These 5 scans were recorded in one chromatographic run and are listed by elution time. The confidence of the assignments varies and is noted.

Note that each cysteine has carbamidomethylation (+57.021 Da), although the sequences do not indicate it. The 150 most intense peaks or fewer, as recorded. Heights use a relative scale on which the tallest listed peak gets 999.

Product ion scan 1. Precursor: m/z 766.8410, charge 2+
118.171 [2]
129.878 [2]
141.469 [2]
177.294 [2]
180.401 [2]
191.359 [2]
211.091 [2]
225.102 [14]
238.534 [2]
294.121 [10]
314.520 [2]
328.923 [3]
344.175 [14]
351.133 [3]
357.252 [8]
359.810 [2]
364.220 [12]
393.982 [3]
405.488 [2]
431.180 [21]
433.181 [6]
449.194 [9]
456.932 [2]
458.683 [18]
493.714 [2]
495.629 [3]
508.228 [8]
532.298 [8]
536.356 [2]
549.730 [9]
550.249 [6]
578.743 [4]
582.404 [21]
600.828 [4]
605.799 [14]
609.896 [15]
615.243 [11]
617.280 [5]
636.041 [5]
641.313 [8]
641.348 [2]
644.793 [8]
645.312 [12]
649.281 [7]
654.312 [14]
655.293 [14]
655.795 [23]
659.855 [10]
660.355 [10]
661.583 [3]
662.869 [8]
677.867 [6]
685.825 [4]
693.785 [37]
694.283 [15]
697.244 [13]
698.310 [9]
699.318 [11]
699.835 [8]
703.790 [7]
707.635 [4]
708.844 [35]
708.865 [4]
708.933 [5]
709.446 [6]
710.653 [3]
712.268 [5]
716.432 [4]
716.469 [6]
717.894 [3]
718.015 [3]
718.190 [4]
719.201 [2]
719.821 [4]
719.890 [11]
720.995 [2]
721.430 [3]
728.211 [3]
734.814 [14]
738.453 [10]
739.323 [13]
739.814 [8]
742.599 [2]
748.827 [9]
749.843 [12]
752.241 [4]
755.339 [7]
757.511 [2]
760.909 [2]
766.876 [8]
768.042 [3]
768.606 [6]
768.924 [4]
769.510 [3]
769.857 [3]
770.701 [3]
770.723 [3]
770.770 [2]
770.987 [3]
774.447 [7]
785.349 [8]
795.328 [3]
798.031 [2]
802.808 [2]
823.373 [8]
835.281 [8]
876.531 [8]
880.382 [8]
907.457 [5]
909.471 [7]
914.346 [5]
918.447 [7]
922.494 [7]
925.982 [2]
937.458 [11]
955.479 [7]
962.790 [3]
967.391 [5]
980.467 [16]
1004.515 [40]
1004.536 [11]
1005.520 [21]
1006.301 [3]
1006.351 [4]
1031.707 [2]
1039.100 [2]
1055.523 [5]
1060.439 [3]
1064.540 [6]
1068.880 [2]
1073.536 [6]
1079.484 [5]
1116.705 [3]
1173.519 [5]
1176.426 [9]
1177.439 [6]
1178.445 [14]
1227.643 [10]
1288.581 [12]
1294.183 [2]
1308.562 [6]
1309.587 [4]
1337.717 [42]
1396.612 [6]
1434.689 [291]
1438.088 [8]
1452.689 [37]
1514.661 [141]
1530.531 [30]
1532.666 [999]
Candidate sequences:
1. HSHS[Phospho]PASS[Phospho]PKPLK	0.70
2. HSHS[Phospho]PAS[Phospho]SPKPLK	0.15
Explained peaks (top candidate): parent at 1532.67, y9 at 1004.52, b12 2+ at 693.79, y9 13C at 1005.52, y5 at 582.40, b4-H3PO4 at 431.18, b12 2+ 13C at 694.28, b2 at 225.10, y11-H3PO4 2+ at 605.80, b6 at 697.24, b12-H3PO4 at 1288.58, y7-H3PO4 at 738.45, y12 2+ at 698.31, b10 at 1176.43, b12-H3PO4 2+ at 644.79, y3 at 357.25, y10-H3PO4 at 1073.54, b10 13C at 1177.44, y11 at 1308.56, y8 at 907.46

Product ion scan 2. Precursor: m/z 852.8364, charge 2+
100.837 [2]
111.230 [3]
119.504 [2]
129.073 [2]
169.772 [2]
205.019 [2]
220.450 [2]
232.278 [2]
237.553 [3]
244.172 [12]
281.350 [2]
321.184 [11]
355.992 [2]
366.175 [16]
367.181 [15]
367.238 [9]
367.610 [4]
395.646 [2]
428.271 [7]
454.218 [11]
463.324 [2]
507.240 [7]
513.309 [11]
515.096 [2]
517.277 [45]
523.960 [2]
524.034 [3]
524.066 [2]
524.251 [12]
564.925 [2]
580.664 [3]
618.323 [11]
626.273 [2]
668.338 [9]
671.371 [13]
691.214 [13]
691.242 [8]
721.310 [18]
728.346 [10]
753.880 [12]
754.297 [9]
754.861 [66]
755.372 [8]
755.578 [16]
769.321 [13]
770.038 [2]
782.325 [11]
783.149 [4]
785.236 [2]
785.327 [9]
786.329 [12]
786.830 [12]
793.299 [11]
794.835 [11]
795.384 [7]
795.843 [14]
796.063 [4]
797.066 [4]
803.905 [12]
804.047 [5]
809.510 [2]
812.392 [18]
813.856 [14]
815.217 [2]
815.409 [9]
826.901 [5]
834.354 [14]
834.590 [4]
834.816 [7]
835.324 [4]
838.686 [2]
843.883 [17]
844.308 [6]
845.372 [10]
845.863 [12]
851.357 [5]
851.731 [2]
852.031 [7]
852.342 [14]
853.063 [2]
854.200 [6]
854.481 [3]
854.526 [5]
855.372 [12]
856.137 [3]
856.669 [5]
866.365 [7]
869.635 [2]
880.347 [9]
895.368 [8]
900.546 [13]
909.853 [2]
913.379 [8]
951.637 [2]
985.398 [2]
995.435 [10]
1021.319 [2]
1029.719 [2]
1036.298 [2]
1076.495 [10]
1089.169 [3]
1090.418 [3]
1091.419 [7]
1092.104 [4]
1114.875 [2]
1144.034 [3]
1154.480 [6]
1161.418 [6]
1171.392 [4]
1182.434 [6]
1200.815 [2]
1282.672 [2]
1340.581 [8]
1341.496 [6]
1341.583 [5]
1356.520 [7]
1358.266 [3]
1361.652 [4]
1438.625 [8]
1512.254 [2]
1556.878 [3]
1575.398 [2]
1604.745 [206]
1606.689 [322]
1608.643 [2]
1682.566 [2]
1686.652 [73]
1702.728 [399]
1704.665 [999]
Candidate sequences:
1. HEVSAS[Phospho]TQS[Phospho]TPASSR	0.35
2. HEVSAS[Phospho]T[Phospho]QSTPASSR	0.15
3. HEVSAST[Phospho]QS[Phospho]TPASSR	0.15
4. HEVS[Phospho]ASTQS[Phospho]TPASSR	0.05
Explained peaks (top candidate): parent at 1704.67, y5 at 517.28, b3 at 366.18, b5 at 524.25, y6 at 618.32, y7 at 785.33, y8-H3PO4 at 815.41, y13-H3PO4 at 1340.58, y8-H2O at 895.37, b6 at 691.24, y8 at 913.38, parent-NH3 2+ at 844.31, y11-H3PO4 at 1154.48, y13-H3PO4 13C at 1341.58, b10-NH3 at 1171.39, b10-H3PO4 at 1090.42

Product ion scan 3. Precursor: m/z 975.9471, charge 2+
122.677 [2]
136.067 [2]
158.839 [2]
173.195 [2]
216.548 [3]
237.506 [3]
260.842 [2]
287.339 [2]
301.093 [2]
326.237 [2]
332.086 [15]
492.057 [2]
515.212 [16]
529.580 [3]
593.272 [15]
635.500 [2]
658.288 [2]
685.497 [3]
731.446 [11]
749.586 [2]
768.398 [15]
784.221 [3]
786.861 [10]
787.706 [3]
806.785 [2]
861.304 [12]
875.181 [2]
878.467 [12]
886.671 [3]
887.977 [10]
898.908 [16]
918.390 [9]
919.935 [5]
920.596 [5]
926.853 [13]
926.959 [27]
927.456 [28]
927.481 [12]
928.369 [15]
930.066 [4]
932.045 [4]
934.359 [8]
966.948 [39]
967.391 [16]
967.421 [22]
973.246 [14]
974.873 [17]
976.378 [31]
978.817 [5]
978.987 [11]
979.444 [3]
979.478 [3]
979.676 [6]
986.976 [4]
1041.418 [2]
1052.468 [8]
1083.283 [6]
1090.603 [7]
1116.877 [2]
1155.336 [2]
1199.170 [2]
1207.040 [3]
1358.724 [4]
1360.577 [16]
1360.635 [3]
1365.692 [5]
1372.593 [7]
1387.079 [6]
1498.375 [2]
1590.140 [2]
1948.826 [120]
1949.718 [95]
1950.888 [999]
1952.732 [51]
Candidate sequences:
1. AGLGSPERPPKTS[Phospho]PGS[Phospho]PR	0.40
2. AGLGSPERPPKT[Phospho]SPGS[Phospho]PR	0.10
3. AGLGSPERPPKT[Phospho]S[Phospho]PGSPR	0.05
Explained peaks (top candidate): parent at 1950.89, parent-H2O 2+ at 966.95, parent-H3PO4 2+ 13C at 927.46, parent-H3PO4 2+ at 926.96, parent-NH3 2+ at 967.42, b8 at 768.40, y7 at 861.30, b11 at 1090.60

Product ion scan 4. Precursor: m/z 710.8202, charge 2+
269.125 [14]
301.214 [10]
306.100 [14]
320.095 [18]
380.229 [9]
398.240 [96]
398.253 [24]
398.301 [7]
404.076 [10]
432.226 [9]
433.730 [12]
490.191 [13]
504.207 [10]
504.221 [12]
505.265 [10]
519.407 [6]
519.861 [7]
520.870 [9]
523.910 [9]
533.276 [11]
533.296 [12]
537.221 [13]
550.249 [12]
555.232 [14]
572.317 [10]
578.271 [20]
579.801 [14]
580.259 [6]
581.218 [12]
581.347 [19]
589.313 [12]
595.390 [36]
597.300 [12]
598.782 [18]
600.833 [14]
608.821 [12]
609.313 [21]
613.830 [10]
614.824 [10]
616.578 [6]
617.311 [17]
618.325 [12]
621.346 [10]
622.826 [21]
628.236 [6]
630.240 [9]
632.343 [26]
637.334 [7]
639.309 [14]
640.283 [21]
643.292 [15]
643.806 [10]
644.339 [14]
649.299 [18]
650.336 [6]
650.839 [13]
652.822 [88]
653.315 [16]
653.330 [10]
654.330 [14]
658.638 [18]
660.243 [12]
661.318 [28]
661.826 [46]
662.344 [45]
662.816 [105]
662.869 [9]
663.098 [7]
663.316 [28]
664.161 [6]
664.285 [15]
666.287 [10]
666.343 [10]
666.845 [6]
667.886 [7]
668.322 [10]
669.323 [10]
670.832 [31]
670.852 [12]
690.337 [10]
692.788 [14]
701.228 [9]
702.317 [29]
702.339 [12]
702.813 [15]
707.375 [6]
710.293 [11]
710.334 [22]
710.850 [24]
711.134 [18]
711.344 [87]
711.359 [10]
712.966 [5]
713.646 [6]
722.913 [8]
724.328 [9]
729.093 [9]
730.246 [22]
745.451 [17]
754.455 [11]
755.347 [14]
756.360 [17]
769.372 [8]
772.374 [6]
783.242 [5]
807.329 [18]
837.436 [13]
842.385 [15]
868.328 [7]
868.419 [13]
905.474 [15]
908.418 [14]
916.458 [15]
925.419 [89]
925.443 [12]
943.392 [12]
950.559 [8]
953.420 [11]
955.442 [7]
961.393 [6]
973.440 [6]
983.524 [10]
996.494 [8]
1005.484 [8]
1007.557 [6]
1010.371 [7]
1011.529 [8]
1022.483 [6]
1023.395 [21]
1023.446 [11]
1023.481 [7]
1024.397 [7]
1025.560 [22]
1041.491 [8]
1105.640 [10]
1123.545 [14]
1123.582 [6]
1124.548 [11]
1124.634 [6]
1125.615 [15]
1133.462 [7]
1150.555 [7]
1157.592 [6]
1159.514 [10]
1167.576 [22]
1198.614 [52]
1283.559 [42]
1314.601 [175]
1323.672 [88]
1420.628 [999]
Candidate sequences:
1. HCGLSLSST[Phospho]PPGK	0.85
Explained peaks: parent at 1420.63, y4 at 398.24, b9-H3PO4 at 925.42, parent-H3PO4 2+ at 661.83, y12 at 1283.56, parent-NH3 2+ at 702.32, y11-H3PO4 at 1025.56, b9 at 1023.40, parent-NH3 2+ 13C at 702.81, b8 at 842.39, y11 at 1123.55, b5 at 555.23, b7 at 755.35, b5-H2O at 537.22, y9 at 953.42, y11 13C at 1124.55, y6 at 666.29, b6 at 668.32, y4-H2O at 380.23, b9 13C at 1024.40, b10-H3PO4 13C at 1023.48, b10-H3PO4 at 1022.48

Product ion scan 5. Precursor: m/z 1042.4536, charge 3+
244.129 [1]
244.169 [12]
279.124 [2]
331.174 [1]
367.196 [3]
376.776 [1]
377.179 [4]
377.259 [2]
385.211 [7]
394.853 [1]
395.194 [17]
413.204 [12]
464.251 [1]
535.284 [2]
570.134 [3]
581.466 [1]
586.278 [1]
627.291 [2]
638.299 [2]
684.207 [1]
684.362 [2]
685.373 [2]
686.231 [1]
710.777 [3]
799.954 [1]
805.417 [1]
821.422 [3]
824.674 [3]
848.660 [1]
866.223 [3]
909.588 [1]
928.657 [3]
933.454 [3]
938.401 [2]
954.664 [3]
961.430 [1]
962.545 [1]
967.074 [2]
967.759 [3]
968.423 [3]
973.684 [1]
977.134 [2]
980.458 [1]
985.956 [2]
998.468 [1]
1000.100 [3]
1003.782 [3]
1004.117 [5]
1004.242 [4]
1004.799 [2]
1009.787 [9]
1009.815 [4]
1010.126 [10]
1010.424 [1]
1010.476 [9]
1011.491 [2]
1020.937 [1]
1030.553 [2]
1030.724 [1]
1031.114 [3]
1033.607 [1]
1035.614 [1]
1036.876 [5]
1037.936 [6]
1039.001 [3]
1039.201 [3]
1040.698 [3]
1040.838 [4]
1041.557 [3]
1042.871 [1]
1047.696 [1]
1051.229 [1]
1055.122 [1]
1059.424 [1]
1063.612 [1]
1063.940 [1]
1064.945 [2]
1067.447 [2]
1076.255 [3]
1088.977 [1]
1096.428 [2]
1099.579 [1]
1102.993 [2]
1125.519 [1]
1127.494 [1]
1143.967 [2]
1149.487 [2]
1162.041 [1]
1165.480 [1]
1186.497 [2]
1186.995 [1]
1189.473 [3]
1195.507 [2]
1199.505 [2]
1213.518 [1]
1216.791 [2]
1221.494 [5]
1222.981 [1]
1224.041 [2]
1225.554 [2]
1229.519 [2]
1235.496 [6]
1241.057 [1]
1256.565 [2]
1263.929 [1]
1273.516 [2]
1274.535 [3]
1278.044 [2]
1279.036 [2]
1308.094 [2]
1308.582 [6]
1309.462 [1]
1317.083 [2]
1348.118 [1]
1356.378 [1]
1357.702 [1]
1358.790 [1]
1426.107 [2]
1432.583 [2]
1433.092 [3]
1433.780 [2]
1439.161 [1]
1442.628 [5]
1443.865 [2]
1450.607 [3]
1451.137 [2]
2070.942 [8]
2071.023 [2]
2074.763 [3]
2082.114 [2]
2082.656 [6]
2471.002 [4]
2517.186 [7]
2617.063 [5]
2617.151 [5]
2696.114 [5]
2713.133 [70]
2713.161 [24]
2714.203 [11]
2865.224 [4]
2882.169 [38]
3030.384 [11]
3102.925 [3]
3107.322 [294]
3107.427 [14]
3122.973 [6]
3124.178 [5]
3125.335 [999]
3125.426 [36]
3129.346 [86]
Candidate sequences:
1. EPSVPASCAVSATYERS[Phospho]PS[Phospho]PAHLPDDPK	0.20
2. EPSVPAS[Phospho]CAVSATYERSPS[Phospho]PAHLPDDPK	0.05
3. EPSVPAS[Phospho]CAVSATYERS[Phospho]PSPAHLPDDPK	0.05
4. EPSVPASCAVS[Phospho]ATYERSPS[Phospho]PAHLPDDPK	0.05
Explained peaks (top candidate): parent at 3125.34, y24 at 2713.13, b26 at 2882.17, b4-H2O at 395.19, b4 at 413.20, y2 at 244.17, y25-H3PO4 at 2714.20, parent-H3PO4 3+ 13C at 1010.13, parent-H3PO4 3+ at 1009.79, y24-NH3 at 2696.11, b22 2+ at 1221.49, b26-H2O 2+ 13C at 1433.09, y12 2+ at 710.78, y7 at 821.42, y11 2+ at 627.29, b21-H2O 2+ at 1143.97, y24-H3PO4 2+ at 1308.09, y6 at 684.36, b26-H2O 2+ at 1432.58, y21 2+ at 1229.52, y22-H3PO4 2+ at 1224.04, b23 2+ at 1278.04, y20 2+ at 1149.49, b10-H2O at 980.46, b10 at 998.47, y17 2+ at 1020.94

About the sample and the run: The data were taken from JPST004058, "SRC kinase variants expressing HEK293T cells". Sample source (organism): Homo sapiens. HEK293T cells expressing GFP-fused SRC kinase domain variants were compared with GFP-only control cells. Phosphopeptides were enriched and analysed by phosphoproteomics to study the effects of the variants. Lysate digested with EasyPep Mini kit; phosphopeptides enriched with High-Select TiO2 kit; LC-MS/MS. Experimental condition: strain: HEK293T; material: cell lysate; extract: TiO2 phosphopeptide enrichment; genotype: GFP only (control). Proteolysis was carried out with trypsin.